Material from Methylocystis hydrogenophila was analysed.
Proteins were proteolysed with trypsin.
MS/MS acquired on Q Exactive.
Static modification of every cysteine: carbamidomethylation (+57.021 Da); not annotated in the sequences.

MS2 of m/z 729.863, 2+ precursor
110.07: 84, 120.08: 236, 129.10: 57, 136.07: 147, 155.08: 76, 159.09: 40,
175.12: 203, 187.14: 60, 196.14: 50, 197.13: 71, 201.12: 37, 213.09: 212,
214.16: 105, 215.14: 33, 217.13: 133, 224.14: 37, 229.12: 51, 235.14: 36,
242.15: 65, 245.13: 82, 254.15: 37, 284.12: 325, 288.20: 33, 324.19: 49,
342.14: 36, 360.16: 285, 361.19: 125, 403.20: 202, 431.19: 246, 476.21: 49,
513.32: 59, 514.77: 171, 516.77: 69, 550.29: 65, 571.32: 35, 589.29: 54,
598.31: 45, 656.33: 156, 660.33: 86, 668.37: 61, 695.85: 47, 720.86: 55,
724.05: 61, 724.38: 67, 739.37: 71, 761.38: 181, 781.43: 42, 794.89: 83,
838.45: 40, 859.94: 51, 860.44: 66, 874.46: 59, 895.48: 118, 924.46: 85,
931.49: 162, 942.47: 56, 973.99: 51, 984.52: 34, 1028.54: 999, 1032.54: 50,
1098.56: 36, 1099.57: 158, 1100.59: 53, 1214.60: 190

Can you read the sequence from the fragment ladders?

Precursor m/z 729.863, charge 2+, neutral mass 1457.711 Da.

y ladder (C-terminus first), start = water + proton (19.018):
y1 175.12: +156.10 = R
y? 361.19: +186.07 = possibly W, or A + D, or E + G
y? 476.21: +115.02 = D
y? 589.29: +113.08 = L/I
y? 660.33: +71.04 = A
y? 761.38: +101.05 = T
y? 874.46: +113.08 = L/I
y? 931.49: +57.03 = G
y? 1028.54: +97.05 = P
y? 1099.57: +71.03 = A
y? 1214.60: +115.03 = D
Step from the final y ion to the whole peptide (MH+): 244.12 = possibly F + P, or L/I + M

b-ion series, N-terminus onward, starting at 1.007 (a proton):
b2 245.13: +244.12 = possibly F + P, or L/I + M
b3 360.16: +115.03 = D
b4 431.19: +71.03 = A

What the steps support is (244.12 Da)DAPGLTALD(186.07 Da)R; they leave the rest open. Any L could be I.

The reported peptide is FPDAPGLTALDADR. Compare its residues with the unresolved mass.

244.12 = FP (calculated 244.121)
186.07 = AD (calculated 186.064)
Total: 1457.715 Da calculated, 1457.711 Da from the precursor.

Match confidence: near certain, 99%
Fragment matches: 1028.54 [y10], 284.12 [internal PDA], 360.16 [b3], 431.19 [b4], 120.08 [imm F], 213.09 [internal PD], 175.12 [y1], 403.20 [a4], 1214.60 [y12], 761.38 [y7], 514.77 [y10^2], 931.49 [y9], 1099.57 [y11], 656.33 [y13^2], 217.13 [a2], 361.19 [y3], 660.33 [y6], 245.13 [b2], 550.29 [y11^2], 874.46 [y8], 720.86 [p-H2O^2], 589.29 [y5], 229.12 [internal LD], 476.21 [y4], 201.12 [internal LD-CO], 342.14 [b3-H2O]